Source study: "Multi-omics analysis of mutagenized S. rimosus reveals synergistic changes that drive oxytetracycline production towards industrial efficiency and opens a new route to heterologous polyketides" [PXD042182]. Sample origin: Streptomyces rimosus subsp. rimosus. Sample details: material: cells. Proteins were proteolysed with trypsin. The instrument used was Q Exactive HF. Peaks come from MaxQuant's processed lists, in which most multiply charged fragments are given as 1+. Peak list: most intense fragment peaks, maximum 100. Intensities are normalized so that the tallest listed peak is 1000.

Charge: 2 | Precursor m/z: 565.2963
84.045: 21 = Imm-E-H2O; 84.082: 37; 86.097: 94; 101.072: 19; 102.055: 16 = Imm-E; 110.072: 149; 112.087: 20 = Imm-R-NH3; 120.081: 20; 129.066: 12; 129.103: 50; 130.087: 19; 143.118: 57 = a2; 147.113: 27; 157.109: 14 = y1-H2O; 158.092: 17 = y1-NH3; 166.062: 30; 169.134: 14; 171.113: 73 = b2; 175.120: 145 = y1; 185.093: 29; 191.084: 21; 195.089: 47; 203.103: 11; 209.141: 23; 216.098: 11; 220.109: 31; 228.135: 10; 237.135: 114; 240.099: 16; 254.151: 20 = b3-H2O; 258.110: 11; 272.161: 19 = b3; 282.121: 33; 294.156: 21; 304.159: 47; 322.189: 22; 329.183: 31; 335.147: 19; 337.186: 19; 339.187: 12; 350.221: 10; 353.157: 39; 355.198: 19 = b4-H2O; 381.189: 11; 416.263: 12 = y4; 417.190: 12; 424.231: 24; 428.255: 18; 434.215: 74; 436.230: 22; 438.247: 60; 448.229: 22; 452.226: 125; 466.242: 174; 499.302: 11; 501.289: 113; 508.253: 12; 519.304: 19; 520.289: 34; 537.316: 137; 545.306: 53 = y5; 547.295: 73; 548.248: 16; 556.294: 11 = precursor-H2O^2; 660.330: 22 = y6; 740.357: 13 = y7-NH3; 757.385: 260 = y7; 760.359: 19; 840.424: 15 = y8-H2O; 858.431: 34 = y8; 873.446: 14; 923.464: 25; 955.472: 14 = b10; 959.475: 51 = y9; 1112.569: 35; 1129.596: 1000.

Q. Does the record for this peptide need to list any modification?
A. No, there is none to report.

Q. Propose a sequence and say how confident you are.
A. VATTPDEAVAR
Estimated probability: 0.99

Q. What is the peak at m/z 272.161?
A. mz=272.161; ion=b3; description=the first 3 residues (VAT), charge 1+

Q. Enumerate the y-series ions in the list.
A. y1, y4, y5, y6, y7, y8 and y9.